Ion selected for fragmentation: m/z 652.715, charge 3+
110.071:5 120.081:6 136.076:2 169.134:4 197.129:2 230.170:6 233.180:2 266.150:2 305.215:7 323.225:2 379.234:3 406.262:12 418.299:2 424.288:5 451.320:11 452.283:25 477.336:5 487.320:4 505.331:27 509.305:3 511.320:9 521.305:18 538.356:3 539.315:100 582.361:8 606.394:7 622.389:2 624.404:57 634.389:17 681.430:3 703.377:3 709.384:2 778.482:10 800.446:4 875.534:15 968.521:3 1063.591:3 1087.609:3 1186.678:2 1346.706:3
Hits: {"LQGYQLPPALPPVMK[TMTpro]": "90%"}
PTMs: a TMTpro tag on K15
Calculated mass: 1955.1239 Da
Cleavages seen: 7 of 14
Species: Rattus norvegicus
Precursor neutral mass: 1955.123 Da
Fragment annotation:
875.534 y5
451.320 y1
778.482 y4
582.361 y2
305.215 cleaved tag
681.430 y3
1063.591 b10-H2O
968.521 b9
703.377 b6
136.076 imm Y

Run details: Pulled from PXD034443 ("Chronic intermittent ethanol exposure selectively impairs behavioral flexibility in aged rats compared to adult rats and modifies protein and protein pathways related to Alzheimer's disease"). Sample species: Rattus norvegicus. Conditions of this sample: material: hippocampus; time: young adult (8 weeks old at start); tmt mix: ethanol gavage and water gavage rats; fraction: 10. Protein digestion was performed with trypsin. The mass spectrometer was Q Exactive HF.